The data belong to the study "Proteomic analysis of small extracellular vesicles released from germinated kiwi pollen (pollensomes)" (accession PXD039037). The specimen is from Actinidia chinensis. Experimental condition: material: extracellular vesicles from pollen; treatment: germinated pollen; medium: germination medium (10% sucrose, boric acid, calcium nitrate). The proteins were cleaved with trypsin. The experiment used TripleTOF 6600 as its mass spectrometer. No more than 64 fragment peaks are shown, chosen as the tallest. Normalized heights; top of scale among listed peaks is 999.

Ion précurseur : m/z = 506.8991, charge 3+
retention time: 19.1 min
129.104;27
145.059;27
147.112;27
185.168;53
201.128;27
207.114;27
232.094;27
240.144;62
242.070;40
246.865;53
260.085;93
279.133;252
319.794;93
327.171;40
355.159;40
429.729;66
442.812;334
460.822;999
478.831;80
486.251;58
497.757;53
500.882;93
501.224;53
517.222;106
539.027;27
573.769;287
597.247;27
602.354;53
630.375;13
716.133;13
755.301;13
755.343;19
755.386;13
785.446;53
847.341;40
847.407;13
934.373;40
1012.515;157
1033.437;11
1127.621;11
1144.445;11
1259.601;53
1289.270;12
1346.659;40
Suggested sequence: DGSLIVSGSHDGSC(+57.02)K
Reliability: 99%
Also possible: -
Mods: carbamidomethylation on C14
Cleavages seen: 7 of 14
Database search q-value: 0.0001
Protein match: COMPASS-like H3K4 histone methylase component WDR5B (CEY00_Acc31708, A0A2R6P645)
Residues: 159-173
Organism: Actinidia chinensis
Precursor neutral mass: 1517.675 Da
Stretches of unproven order: D1-G2, G8-C14
Peak labels: 147.112 (y1), 847.341 (y8), 934.373 (y9), 1033.437 (y10), 517.222 (y10(2+)), 573.769 (y11(2+)), 1259.601 (y12), 1346.659 (y13), 260.085 (b3), 486.251 (b5), 129.104 (y1-H2O), 355.159 (b4-H2O), 145.059 (a2), 232.094 (a3), 501.224 (precursor-NH3(3+))